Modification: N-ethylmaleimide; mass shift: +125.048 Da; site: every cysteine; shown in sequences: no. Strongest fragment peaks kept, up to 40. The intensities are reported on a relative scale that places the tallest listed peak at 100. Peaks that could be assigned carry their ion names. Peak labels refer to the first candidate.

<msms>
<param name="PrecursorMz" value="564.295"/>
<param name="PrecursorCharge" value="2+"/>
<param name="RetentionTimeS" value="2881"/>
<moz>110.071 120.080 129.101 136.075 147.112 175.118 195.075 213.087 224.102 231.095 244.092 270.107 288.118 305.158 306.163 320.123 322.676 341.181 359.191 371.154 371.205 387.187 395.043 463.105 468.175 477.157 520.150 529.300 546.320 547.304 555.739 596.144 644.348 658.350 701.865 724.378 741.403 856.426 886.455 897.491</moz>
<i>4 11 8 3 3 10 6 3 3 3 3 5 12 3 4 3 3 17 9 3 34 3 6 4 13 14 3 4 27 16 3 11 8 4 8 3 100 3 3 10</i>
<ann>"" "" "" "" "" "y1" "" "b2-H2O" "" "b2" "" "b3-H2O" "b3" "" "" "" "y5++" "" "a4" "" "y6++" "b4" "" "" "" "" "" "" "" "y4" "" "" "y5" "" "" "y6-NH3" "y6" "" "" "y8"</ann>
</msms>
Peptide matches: {"ETGVPPSVWR": "almost certain"}
PTMs: none
Formula: C51H78N14O15
Calculated mass: 1126.5771 Da
Intensity explained: 56%
Bonds covered: 6 of 9
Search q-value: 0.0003
Precursor neutral mass: 1126.575 Da

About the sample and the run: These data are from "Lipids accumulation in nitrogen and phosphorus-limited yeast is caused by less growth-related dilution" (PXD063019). The study's record names Yarrowia lipolytica and Rhodotorula toruloides. Recorded for this sample: strain: IFO0880; material: cells; method: label-free data-dependent acquisition, Orbitrap Fusion Lumos. Enzyme used for proteolysis: trypsin. Peptide fragmentation: HCD.